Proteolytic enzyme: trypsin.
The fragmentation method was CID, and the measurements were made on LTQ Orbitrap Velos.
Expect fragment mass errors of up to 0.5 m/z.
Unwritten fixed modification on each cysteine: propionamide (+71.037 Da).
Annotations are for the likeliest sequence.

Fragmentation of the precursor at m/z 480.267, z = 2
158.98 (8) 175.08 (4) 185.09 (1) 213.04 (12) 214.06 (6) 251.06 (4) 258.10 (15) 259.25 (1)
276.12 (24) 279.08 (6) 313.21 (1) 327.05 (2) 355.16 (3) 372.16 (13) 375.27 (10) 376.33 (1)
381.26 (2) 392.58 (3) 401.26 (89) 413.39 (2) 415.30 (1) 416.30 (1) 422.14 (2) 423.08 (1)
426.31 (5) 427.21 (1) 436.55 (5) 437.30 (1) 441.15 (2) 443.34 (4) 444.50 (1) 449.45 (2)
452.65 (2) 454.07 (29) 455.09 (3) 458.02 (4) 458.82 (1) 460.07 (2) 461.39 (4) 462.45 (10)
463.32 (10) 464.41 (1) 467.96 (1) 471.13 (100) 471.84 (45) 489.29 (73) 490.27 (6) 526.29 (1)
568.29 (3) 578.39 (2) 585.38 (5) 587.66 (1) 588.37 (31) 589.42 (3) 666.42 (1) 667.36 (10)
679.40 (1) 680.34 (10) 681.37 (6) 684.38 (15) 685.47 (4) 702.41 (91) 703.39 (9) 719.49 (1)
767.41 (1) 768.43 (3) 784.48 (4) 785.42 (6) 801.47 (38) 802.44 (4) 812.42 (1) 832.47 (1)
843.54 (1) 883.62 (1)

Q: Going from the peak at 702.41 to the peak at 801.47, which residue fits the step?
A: For a gap of 99.06, the match is valine (V), with residue mass 99.07.

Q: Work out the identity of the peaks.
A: {"y1 +R": 175.08, "y2 +T": 276.12, "y3 +V": 375.27, "y4 +N": 489.29, "y5 +V": 588.37, "y6 +N": 702.41, "y7 +V": 801.47, "y7²⁺": 401.26, "b2 +SA": 158.98, "b3 +V": 258.10, "b4 +N": 372.16, "b6 +VN": 585.38, "b7 +V": 684.38, "b8 +T": 785.42, "y7-NH3": 784.48, "b4-NH3": 355.16, "b6-NH3": 568.29, "b7-NH3": 667.36, "b8-NH3": 768.43, "a5": 443.34, "parent-H2O²⁺": 471.13, "y3 M+1": 376.33, "y4 M+1": 490.27, "y5 M+1": 589.42, "y6 M+1": 703.39, "y7 M+1": 802.44}

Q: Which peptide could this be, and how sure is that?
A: SAVNVNVTR (prob. 99%)

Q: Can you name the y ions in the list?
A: y1, y2, y3, y4, y5, y6 and y7.

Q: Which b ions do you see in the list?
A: b2, b3, b4, b6, b7 and b8.

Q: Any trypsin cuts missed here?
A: No site was missed.